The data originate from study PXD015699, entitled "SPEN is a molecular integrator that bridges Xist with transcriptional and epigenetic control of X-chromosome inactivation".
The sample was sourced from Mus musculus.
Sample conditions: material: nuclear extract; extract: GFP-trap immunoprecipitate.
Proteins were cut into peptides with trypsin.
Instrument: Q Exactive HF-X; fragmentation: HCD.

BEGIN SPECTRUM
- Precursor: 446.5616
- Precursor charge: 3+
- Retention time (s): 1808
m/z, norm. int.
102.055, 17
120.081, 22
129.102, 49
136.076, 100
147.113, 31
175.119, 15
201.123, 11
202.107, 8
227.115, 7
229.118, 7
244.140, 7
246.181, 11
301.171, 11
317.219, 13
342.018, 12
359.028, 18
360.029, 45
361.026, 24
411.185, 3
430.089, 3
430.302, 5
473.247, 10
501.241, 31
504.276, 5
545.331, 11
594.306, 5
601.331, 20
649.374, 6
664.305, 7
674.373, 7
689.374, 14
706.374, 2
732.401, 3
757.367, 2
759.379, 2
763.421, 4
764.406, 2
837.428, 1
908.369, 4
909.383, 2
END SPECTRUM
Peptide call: SRQEYEDIAVK (0.99)
PTMs: none | Error: +0.5 ppm | Matched intensity: 59% | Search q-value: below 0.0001 | From protein: UDP-N-acetylglucosamine--peptide N-acetylglucosaminyltransferase 110 kDa subunit (Ogt, Q8CGY8) | Location: 972-982 | Neutral mass: 1336.663 Da
Identified fragments: 147.113 -> y1, 246.181 -> y2, 317.219 -> y3, 430.302 -> y4, 545.331 -> y5, 674.373 -> y6, 837.428 -> y7, 244.140 -> b2, 501.241 -> b4, 664.305 -> b5, 908.369 -> b7, 129.102 -> y1-H2O, 227.115 -> b2-NH3, 473.247 -> a4, 201.123 -> int DI-CO, 229.118 -> int DI, 102.055 -> imm E, 136.076 -> imm Y